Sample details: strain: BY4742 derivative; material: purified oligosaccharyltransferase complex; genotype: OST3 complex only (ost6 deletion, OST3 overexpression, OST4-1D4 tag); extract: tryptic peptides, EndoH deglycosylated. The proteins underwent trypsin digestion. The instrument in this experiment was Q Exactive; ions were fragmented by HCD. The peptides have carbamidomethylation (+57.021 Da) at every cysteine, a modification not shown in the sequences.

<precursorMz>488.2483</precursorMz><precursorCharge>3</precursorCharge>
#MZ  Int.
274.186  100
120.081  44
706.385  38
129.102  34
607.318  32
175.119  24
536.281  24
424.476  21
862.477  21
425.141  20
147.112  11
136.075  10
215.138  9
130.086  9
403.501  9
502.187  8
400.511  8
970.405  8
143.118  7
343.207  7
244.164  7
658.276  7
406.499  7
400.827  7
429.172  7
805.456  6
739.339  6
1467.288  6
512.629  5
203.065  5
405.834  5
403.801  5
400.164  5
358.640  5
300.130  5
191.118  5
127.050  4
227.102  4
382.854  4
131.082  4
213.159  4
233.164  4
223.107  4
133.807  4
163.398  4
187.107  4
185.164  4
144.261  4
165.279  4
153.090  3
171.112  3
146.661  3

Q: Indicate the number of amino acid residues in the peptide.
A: Residue count: 15.

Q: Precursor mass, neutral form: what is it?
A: Result 1461.723 Da; calc: (m/z − 1.00728) × 3.

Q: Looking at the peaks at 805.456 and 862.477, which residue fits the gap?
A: A difference of 57.021 is observed; it matches glycine (G), residue mass 57.021.

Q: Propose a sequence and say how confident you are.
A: SDGGNAVGVVAFDVR
Estimated probability: 0.99

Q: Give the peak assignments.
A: 120.081 [immonium F], 143.118 [internal AV-CO], 171.112 [internal AV], 175.119 [y1], 203.065 [b2], 274.186 [y2], 300.130 [internal GGNA], 502.187 [b6], 536.281 [y4], 607.318 [y5], 658.276 [b8], 706.385 [y6], 739.339 [b9-H2O], 805.456 [y7], 862.477 [y8]